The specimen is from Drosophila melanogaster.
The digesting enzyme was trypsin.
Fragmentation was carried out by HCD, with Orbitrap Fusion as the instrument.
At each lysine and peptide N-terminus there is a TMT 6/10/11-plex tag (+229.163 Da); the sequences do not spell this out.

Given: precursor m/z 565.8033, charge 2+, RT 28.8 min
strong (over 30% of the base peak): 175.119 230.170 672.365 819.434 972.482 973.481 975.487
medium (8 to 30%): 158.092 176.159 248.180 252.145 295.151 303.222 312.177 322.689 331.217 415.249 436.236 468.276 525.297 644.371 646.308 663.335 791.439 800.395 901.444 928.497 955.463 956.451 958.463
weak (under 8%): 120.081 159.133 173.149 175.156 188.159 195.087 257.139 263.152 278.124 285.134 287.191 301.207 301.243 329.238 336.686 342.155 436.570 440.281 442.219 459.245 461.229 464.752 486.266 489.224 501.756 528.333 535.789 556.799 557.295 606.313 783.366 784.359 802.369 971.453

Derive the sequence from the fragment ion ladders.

With a charge of 2+, the precursor at m/z 565.8033 amounts to 1129.592 Da as a neutral molecule.

The y ladder begins at 19.018 (water plus a proton) and is read from the C-terminus:
y1 175.119: +156.101 = R
y2 312.177: +137.058 = H
y3 459.245: +147.068 = F
y4 606.313: +147.068 = F
y5 663.335: +57.022 = G
y6 800.395: +137.060 = H
Delta (MH+ - last y): 330.20 = T with the terminal +229.16

The b ladder begins at 1.007 (a proton) and is read from the N-terminus:
b1 331.217: +330.210 = T with the terminal +229.16
b2 468.276: +137.059 = H
b3 525.297: +57.021 = G
b4 672.365: +147.068 = F
b5 819.434: +147.069 = F
Spacing between the final b ion and MH+ minus water: 293.15 = a gap (could be H + R, in either order)

The peptide THGFFHR is the match, with a theoretical mass of 1129.598 Da.

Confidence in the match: 0.99
Interpreted peaks:
120.081  imm F
158.092  y1-NH3+
175.119  y1+
195.087  HG internal
230.170  cleaved tag
257.139  FH-CO internal
285.134  FH internal
295.151  y2-NH3+
303.222  a1+
312.177  y2+
331.217  b1+
336.686  b4++
342.155  HGF internal
440.281  a2+
442.219  y3-NH3+
459.245  y3+
468.276  b2+
489.224  HGFF internal
525.297  b3+
556.799  precursor-H2O++
557.295  precursor-NH3++
606.313  y4+
644.371  a4+
646.308  y5-NH3+
663.335  y5+
672.365  b4+
783.366  y6-NH3+
791.439  a5+
800.395  y6+
819.434  b5+